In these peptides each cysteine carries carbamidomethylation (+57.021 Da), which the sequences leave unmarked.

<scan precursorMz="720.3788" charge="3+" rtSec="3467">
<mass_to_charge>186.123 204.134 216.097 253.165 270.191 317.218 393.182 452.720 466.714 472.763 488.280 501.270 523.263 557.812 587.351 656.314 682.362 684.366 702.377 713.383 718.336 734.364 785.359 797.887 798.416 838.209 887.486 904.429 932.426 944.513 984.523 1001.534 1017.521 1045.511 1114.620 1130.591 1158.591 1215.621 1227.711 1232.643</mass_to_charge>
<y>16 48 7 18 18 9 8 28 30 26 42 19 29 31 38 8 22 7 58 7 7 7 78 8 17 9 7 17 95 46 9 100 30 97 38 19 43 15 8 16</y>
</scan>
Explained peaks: 186.123 is y2-H2O, 204.134 is y2, 253.165 is b2-NH3, 270.191 is b2, 317.218 is y3, 393.182 is b6++, 466.714 is b7++, 472.763 is y8++, 488.280 is y5, 501.270 is y9++, 523.263 is b8++, 557.812 is y10++, 587.351 is y6, 656.314 is b5, 684.366 is y7-H2O, 702.377 is y7, 785.359 is b6, 904.429 is a7, 932.426 is b7, 944.513 is y8, 1001.534 is y9, 1017.521 is a8, 1045.511 is b8, 1114.620 is y10, 1158.591 is b9, 1215.621 is b10, 1227.711 is y11
Candidate sequences: {"LRPECEFLLGK(gg)DVGNIGK": "99%"}
PTMs: a diglycine remnant of ubiquitin on K11 | Molecular formula: C94H155N27O29S | Monoisotopic mass: 2158.1205 Da | Precursor mass error: -2.7 ppm | Backbone bonds with an ion: 12 of 17 | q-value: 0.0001 | Residues whose order the peaks leave open: L1-R2, P3-C5, G14-N15, G17-K18

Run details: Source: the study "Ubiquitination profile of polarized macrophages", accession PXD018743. The biological material was derived from Mus musculus. The proteins had been digested by trypsin. Which instrument and fragmentation? Q Exactive and HCD.